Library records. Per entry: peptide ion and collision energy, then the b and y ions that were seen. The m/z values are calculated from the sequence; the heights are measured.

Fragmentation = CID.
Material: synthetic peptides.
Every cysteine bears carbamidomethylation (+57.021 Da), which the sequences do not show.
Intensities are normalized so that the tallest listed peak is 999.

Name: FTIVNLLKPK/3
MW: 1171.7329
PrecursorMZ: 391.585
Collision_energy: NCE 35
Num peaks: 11
244.166 20 y2
249.123 140 b2
356.739 20 y6 2+
372.261 40 y3
406.274 120 y7 2+
462.816 999 y8 2+
485.345 50 y4
513.821 200 b9 2+
575.319 10 b5
598.429 10 y5
712.472 40 y6

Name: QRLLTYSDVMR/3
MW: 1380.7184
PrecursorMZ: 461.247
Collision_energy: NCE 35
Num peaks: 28
143.087 16 b2 2+
175.119 78 y1
199.629 16 b3 2+
203.118 47 y3 2+
256.171 62 b4 2+
260.631 16 y4 2+
285.167 47 b2
304.147 297 y5 2+
306.159 437 y2
385.679 593 y6 2+
388.227 390 b6 2+
398.251 78 b3
405.228 375 y3
431.743 375 b7 2+
436.203 172 y7 2+
489.256 312 b8 2+
492.745 31 y8 2+
511.335 265 b4
520.255 546 y4
538.790 172 b9 2+
549.287 31 y9 2+
604.311 16 b10 2+
607.287 999 y5
612.383 421 b5
627.337 16 y10 2+
770.350 203 y6
775.446 172 b6
871.398 31 y7

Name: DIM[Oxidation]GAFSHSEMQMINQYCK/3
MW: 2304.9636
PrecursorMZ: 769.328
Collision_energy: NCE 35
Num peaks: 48
229.118 10 b2
299.636 20 y4 2+
307.143 100 y2
356.658 20 y5 2+
376.154 50 b3
413.200 50 y6 2+
433.175 30 b4
438.189 30 b8 2+
470.207 220 y3
478.720 50 y7 2+
481.705 20 b9 2+
504.212 50 b5
542.749 70 y8 2+
546.227 30 b10 2+
598.265 150 y4
608.270 130 y9 2+
611.747 130 b11 2+
651.281 60 b6
672.791 40 y10 2+
675.776 659 b12 2+
712.308 889 y5
716.307 80 y11 2+
738.313 130 b7
741.297 999 b13 2+
784.836 30 y12 2+
797.839 410 b14 2+
825.392 380 y6
828.352 40 y13 2+
854.860 80 b15 2+
875.372 30 b8
901.887 140 y14 2+
918.889 350 b16 2+
937.405 70 y15 2+
956.433 260 y7
962.404 90 b9
965.916 340 y16 2+
1000.421 270 b17 2+
1039.434 340 y17 2+
1080.436 589 b18 2+
1084.491 60 y8
1091.446 130 b10
1095.976 30 y18 2+
1215.532 20 y9
1222.487 60 b11
1344.574 20 y10
1350.545 80 b12
1481.586 30 b13
1594.670 20 b14

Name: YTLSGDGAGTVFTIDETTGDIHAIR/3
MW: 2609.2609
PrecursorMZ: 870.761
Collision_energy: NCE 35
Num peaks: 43
265.118 20 b2
288.203 10 y2
305.195 10 y5 2+
359.240 30 y3
441.743 20 y8 2+
465.234 40 b4
492.267 20 y9 2+
496.299 60 y4
522.256 20 b5
556.788 20 y10 2+
609.383 50 y5
614.302 30 y11 2+
637.283 70 b6
670.844 40 y12 2+
694.304 30 b7
721.368 110 y13 2+
724.410 40 y6
765.341 80 b8
781.432 100 y7
794.902 170 y14 2+
822.363 30 b9
844.436 100 y15 2+
882.479 50 y8
894.960 40 y16 2+
923.411 509 b10
958.989 130 y18 2+
983.527 50 y9
987.500 470 y19 2+
1022.479 40 b11
1045.013 270 y20 2+
1073.524 749 y21 2+
1112.569 60 y10
1117.040 999 y22 2+
1126.521 50 b22 2+
1162.040 20 b23 2+
1169.547 20 b12
1173.582 679 y23 2+
1218.582 40 b24 2+
1224.106 40 y24 2+
1227.596 60 y11
1340.680 20 y12
1441.728 20 y13
1588.797 20 y14

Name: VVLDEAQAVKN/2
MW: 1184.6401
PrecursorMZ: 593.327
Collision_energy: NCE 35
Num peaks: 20
199.144 70 b2
261.156 340 y2
312.228 30 b3
360.224 60 y3
427.255 40 b4
431.261 100 y4
494.259 180 y9 2+
527.301 50 b10 2+
543.793 10 y10 2+
556.298 40 b5
559.320 40 y5
627.335 40 b6
630.357 50 y6
755.393 90 b7
759.400 60 y7
826.430 120 b8
874.427 150 y8
925.499 999 b9
987.511 340 y9
1053.594 210 b10

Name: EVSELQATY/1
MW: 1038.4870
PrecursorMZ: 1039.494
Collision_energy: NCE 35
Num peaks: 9
445.193 50 b4
482.225 170 y4
558.277 130 b5
595.309 120 y5
686.336 340 b6
724.351 50 y6
757.373 869 b7
811.383 120 y7
858.420 999 b8

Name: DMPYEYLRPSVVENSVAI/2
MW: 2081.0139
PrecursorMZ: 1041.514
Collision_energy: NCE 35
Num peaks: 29
503.282 20 y5
626.787 60 b10 2+
632.325 40 y6
636.233 30 b5
725.855 10 b12 2+
731.393 60 y7
790.377 30 b13 2+
799.297 40 b6
830.462 20 y8
847.398 50 b14 2+
890.914 200 b15 2+
912.381 130 b7
917.494 60 y9
918.481 529 y16 2+
940.448 749 b16 2+
975.967 949 b17 2+
984.001 30 y17 2+
1014.547 669 y10
1068.482 999 b8
1170.648 230 y11
1252.567 30 b10
1283.732 50 y12
1351.635 200 b11
1446.795 50 y13
1450.703 140 b12
1575.838 10 y14
1579.746 60 b13
1693.789 20 b14
1780.821 20 b15

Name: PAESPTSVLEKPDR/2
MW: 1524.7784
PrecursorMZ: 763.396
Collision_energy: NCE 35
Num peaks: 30
290.146 10 y2
298.140 101 b3
385.172 222 b4
387.199 373 y3
428.748 20 y7 2+
472.264 30 y8 2+
482.225 50 b5
515.294 726 y4
522.788 30 y9 2+
571.314 151 y10 2+
583.272 71 b6
614.830 515 y11 2+
644.336 232 y5
670.304 222 b7
676.341 20 b13 2+
679.352 333 y12 2+
714.870 252 y13 2+
757.420 212 y6
769.373 20 b8
856.489 182 y7
882.457 131 b9
943.521 131 y8
1011.499 343 b10
1044.568 141 y9
1139.594 222 b11
1141.621 999 y10
1228.653 323 y11
1351.674 282 b13
1357.696 141 y12
1428.733 50 y13

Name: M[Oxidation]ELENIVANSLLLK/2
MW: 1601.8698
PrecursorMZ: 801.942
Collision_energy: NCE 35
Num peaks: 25
260.197 50 y2
277.085 70 b2
373.281 80 y3
390.169 180 b3
486.365 80 y4
519.212 110 b4
573.397 120 y5
607.361 20 y11 2+
633.255 80 b5
663.903 20 y12 2+
687.440 240 y6
746.339 420 b6
758.477 609 y7
845.407 160 b7
857.545 999 y8
916.444 80 b8
970.630 200 y9
1030.487 50 b9
1084.672 340 y10
1117.519 40 b10
1213.715 320 y11
1230.604 50 b11
1326.799 160 y12
1343.688 60 b12
1456.772 60 b13